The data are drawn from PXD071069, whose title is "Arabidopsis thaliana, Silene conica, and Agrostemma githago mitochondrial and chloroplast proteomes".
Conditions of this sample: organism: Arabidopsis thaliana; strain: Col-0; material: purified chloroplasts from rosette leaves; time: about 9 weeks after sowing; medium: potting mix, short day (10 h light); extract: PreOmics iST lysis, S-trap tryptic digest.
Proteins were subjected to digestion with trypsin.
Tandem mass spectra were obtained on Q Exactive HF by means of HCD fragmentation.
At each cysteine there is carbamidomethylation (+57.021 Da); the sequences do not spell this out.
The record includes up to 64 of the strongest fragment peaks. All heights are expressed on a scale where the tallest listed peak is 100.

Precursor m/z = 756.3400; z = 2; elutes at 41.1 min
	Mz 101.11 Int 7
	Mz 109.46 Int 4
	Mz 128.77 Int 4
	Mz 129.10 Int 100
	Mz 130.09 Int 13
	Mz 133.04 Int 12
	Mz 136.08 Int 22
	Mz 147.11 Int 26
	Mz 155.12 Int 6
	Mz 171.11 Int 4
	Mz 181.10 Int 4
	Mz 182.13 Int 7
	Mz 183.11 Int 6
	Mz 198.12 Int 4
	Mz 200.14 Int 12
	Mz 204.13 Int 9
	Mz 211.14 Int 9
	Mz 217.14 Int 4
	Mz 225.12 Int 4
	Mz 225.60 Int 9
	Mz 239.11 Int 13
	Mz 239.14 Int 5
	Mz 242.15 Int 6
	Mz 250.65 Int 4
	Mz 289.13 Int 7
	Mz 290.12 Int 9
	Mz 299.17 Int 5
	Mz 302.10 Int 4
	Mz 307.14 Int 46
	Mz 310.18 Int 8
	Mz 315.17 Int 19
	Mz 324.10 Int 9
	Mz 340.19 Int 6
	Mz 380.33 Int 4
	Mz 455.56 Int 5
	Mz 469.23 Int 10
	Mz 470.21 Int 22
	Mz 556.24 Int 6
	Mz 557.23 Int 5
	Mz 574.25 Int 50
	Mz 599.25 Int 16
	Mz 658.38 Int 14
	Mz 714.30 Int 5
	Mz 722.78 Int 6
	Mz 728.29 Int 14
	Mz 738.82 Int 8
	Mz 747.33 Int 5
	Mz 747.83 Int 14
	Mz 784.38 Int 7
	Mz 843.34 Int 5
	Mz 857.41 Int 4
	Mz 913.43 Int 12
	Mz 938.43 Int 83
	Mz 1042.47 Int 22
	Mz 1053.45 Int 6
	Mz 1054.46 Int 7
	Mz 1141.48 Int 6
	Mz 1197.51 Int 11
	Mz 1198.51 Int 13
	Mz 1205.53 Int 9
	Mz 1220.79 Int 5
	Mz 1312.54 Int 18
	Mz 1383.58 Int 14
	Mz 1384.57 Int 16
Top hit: KADGSDPLEEYCK (0.99)
Modifications: only the fixed ones; Calculated monoisotopic mass: 1510.6610 Da; Bond coverage: 10 of 12; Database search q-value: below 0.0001
Fragment assignments:
	Mz 101.11 Int 7 (a1)
	Mz 109.46 Int 4 (?)
	Mz 128.77 Int 4 (?)
	Mz 129.10 Int 100 (y1-H2O)
	Mz 130.09 Int 13 (y1-NH3)
	Mz 133.04 Int 12 (immonium C(cam))
	Mz 136.08 Int 22 (immonium Y)
	Mz 147.11 Int 26 (y1)
	Mz 155.12 Int 6 (?)
	Mz 171.11 Int 4 (?)
	Mz 181.10 Int 4 (?)
	Mz 182.13 Int 7 (b2-H2O)
	Mz 183.11 Int 6 (b2-NH3)
	Mz 198.12 Int 4 (?)
	Mz 200.14 Int 12 (b2)
	Mz 204.13 Int 9 (?)
	Mz 211.14 Int 9 (internal PL)
	Mz 217.14 Int 4 (?)
	Mz 225.12 Int 4 (?)
	Mz 225.60 Int 9 (?)
	Mz 239.11 Int 13 (?)
	Mz 239.14 Int 5 (?)
	Mz 242.15 Int 6 (?)
	Mz 250.65 Int 4 (?)
	Mz 289.13 Int 7 (y2-H2O)
	Mz 290.12 Int 9 (y2-NH3)
	Mz 299.17 Int 5 (?)
	Mz 302.10 Int 4 (?)
	Mz 307.14 Int 46 (y2)
	Mz 310.18 Int 8 (?)
	Mz 315.17 Int 19 (b3)
	Mz 324.10 Int 9 (internal YC)
	Mz 340.19 Int 6 (internal PLE)
	Mz 380.33 Int 4 (?)
	Mz 455.56 Int 5 (?)
	Mz 469.23 Int 10 (internal PLEE)
	Mz 470.21 Int 22 (y3)
	Mz 556.24 Int 6 (b6-H2O)
	Mz 557.23 Int 5 (b6-NH3)
	Mz 574.25 Int 50 (b6)
	Mz 599.25 Int 16 (y4)
	Mz 658.38 Int 14 (?)
	Mz 714.30 Int 5 (?)
	Mz 722.78 Int 6 (?)
	Mz 728.29 Int 14 (y5)
	Mz 738.82 Int 8 (?)
	Mz 747.33 Int 5 (parent-H2O 2+)
	Mz 747.83 Int 14 (parent-NH3 2+)
	Mz 784.38 Int 7 (b8)
	Mz 843.34 Int 5 (?)
	Mz 857.41 Int 4 (?)
	Mz 913.43 Int 12 (b9)
	Mz 938.43 Int 83 (y7)
	Mz 1042.47 Int 22 (b10)
	Mz 1053.45 Int 6 (y8)
	Mz 1054.46 Int 7 (y8 isotope)
	Mz 1141.48 Int 6 (?)
	Mz 1197.51 Int 11 (y10)
	Mz 1198.51 Int 13 (y10 isotope)
	Mz 1205.53 Int 9 (b11)
	Mz 1220.79 Int 5 (?)
	Mz 1312.54 Int 18 (y11)
	Mz 1383.58 Int 14 (y12)
	Mz 1384.57 Int 16 (y12 isotope)